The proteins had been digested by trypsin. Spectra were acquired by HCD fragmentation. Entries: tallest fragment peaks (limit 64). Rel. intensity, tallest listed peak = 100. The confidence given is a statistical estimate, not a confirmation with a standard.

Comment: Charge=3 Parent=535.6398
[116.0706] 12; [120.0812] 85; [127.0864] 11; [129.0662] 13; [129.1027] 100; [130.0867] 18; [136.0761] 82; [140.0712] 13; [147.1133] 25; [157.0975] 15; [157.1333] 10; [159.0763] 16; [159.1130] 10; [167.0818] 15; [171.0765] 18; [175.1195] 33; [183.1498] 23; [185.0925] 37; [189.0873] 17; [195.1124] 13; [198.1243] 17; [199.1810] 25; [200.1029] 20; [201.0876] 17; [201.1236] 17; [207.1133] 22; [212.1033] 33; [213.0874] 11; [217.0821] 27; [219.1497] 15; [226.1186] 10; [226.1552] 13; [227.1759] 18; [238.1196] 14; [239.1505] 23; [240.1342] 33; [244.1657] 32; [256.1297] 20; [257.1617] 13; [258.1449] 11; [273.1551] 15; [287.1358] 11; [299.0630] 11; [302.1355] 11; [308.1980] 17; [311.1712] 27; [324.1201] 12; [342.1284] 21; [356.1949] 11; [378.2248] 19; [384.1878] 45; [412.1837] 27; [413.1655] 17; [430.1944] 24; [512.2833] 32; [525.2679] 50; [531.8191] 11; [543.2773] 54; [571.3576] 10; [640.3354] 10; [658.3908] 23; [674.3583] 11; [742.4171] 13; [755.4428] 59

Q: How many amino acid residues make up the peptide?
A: 15 residues.

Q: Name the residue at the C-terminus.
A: Lysine, i.e. K.

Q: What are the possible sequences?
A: QTEALPPIPSAQKPK
Confidence in the match: confident, 99%

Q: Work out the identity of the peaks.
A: y_1-H2O 129.1027 | y_1-NH3 130.0867 | y_1 147.1133 | b_2-H2O 212.1033 | b_2-NH3 213.0874 | y_2-H2O 226.1552 | PSA-H2O internal 238.1196 | y_2 244.1657 | PSA internal 256.1297 | SAQ internal 287.1358 | TEA internal 302.1355 | LPP internal 308.1980 | b_3-NH3 342.1284 | y_7^2+ 378.2248 | PSAQ internal 384.1878 | b_4-H2O 412.1837 | b_4-NH3 413.1655 | b_4 430.1944 | PSAQK internal 512.2833 | b_5-H2O 525.2679 | y_10^2+ 531.8191 | b_5 543.2773 | y_5 571.3576 | b_6 640.3354 | y_6 658.3908 | y_7 755.4428

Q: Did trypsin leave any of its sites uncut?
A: There are none.

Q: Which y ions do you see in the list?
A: y1, y2, y5, y6, y7 and y10.

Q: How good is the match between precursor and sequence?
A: The error is +2.6 ppm relative to the theoretical m/z of 535.6384.

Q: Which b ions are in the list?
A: b4, b5 and b6.